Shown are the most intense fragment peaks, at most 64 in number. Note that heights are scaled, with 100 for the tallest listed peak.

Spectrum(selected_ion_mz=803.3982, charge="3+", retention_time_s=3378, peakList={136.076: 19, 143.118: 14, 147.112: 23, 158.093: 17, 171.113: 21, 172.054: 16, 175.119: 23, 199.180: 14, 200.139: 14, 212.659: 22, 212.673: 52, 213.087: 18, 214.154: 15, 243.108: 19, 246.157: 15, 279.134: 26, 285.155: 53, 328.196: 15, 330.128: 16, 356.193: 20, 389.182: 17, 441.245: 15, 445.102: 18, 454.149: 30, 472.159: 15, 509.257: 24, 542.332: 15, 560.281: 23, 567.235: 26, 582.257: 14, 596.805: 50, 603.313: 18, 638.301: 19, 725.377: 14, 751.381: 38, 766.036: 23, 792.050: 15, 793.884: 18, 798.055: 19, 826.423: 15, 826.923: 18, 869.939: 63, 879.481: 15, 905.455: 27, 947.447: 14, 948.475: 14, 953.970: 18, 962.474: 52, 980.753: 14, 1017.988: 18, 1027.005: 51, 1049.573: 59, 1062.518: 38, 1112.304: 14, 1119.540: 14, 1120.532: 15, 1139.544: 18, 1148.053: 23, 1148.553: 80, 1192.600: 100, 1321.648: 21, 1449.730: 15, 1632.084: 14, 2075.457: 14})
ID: IGNAENASTTKEPSEKLESTSSK
Posterior probability: 99%
Formula: C98H166N28O42
Matched intensity: 52%
Taxon: Mus musculus
Neutral mass: 2407.173 Da
Assigned peaks:
y11: 1192.600
y16^2: 869.939
b3: 285.155
y18^2: 962.474
y19^2: 1027.005
y11^2: 596.805
y7: 751.381
y20^2: 1062.518
y17^2: 905.455
y5: 509.257
y22^2: 1148.053
y1: 147.112
b2: 171.113
y12: 1321.648
b4: 356.193
y6: 638.301
GNA internal: 243.108
y22-NH3^2: 1139.544
y19-H2O^2: 1017.988
y15^2 M+1: 826.923
y18-NH3^2: 953.970
y15^2: 826.423
y8: 879.481
y13: 1449.730
a4: 328.196
y13^2: 725.377
y21^2: 1119.540
a2: 143.118
b6-NH3: 582.257

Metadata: The sample material stems from Mus musculus. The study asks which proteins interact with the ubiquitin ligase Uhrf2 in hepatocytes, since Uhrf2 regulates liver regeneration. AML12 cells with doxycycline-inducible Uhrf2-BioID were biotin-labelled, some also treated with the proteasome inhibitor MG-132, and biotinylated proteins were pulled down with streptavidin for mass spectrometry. Recorded for this sample: strain: AML12; material: hepatocyte cell line cells; genotype: doxycycline-inducible Uhrf2-BioID; treatment: doxycycline + MG-132; dose: doxycycline 10 ug/ml, MG-132 5 uM; medium: DMEM, 10% FBS, 1% penicillin/streptomycin, 50 uM biotin; extract: streptavidin pull-down of biotinylated proteins. Cleaved with trypsin. Instrument used: Q Exactive HF.